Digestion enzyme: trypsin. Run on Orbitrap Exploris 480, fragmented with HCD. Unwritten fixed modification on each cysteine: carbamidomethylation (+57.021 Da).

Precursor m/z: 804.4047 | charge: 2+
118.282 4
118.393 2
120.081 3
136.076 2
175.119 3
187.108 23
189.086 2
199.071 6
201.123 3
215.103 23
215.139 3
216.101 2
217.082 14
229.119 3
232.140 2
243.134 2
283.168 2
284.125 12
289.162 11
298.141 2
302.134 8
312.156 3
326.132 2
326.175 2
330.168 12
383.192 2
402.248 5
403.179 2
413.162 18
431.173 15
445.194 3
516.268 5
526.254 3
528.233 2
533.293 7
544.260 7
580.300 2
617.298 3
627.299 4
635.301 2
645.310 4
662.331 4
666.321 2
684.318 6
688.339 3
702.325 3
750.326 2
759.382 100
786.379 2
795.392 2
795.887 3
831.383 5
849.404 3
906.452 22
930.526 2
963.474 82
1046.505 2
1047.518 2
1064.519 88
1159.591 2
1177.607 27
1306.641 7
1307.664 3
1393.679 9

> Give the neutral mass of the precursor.
1606.795 Da, which is the difference m/z − 1.00728 multiplied by 2.

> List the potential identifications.
LDSSLEGEFDLVQR - 98%

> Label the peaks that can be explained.
120.081,immonium F
175.119,y1
201.123,a2
229.119,b2
298.141,b3-18
312.156,int SLE-18
330.168,int SLE
402.248,y3
403.179,b4
516.268,b5
627.299,b6-18
645.310,b6
684.318,b7-18
702.325,b7
795.392,prec-18(2+)
795.887,prec-17(2+)
831.383,b8
906.452,y7
963.474,y8

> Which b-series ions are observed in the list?
b2, b4, b5, b6, b7 and b8.

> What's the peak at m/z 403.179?
The annotation at m/z 403.179 is b4, which stands for the first 4 residues (LDSS), charge 1+.